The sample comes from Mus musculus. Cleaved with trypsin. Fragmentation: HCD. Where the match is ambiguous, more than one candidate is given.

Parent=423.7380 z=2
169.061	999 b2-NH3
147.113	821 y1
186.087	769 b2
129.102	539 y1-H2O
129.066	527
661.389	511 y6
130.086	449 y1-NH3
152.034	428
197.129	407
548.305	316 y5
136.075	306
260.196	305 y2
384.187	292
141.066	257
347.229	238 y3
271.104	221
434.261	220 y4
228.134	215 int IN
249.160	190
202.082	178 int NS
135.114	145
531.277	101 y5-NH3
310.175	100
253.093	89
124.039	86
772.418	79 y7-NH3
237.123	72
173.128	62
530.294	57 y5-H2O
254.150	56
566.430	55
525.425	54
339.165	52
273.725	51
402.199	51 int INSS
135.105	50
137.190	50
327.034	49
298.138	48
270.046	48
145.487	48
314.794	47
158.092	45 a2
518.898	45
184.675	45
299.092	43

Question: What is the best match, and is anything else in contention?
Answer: GQINSSIK - 0.99

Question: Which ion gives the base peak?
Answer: m/z 169.061 represents b2-NH3, namely the first 2 residues (GQ), charge 1+ after loss of ammonia.